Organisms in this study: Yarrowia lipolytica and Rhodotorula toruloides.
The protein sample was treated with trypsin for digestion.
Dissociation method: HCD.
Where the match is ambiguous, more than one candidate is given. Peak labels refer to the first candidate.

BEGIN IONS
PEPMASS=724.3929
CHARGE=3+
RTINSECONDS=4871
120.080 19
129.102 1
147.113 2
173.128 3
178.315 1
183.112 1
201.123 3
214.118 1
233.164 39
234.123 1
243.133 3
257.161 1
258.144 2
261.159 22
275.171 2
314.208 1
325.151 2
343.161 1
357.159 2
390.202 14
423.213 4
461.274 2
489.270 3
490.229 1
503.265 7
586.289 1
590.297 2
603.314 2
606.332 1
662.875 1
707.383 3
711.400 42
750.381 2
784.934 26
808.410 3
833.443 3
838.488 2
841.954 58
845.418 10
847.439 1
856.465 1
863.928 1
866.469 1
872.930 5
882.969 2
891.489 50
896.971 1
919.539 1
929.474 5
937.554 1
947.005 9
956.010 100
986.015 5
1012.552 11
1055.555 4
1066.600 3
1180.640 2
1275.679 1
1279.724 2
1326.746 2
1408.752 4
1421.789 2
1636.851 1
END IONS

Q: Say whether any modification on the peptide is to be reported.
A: The answer is no.

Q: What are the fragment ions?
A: 147.11 (y1 +K) | 275.17 (y2 +Q) | 503.27 (y4 +PM) | 590.30 (y5 +S) | 845.42 (y8 +PSA) | 423.21 (y8^2) | 1055.56 (y10 +PL) | 606.33 (y11^2 +R) | 662.88 (y12^2 +L) | 1421.79 (y13 +P) | 711.40 (y13^2) | 784.93 (y14^2 +F) | 841.95 (y15^2 +N) | 891.49 (y16^2 +V) | 956.01 (y17^2 +E) | 1012.55 (y18^2 +L) | 261.16 (b2 +FL) | 390.20 (b3 +E) | 489.27 (b4 +V) | 603.31 (b5 +N) | 750.38 (b6 +F) | 847.44 (b7 +P) | 1326.75 (b11) | 129.10 (y1-H2O) | 257.16 (y2-H2O) | 258.14 (y2-NH3) | 833.44 (y15-NH3^2) | 882.97 (y16-NH3^2) | 947.01 (y17-H2O^2) | 586.29 (b5-NH3) | 233.16 (a2) | 461.27 (a4) | 214.12 (internal VN) | 243.13 (internal LE) | 325.15 (internal EVN-H2O) | 343.16 (internal EVN) | 357.16 (internal PMQ) | 490.23 (internal EVNF) | 120.08 (imm. F)

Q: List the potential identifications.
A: FLEVNFPLRPLPSASPMQK
Confidence: 0.99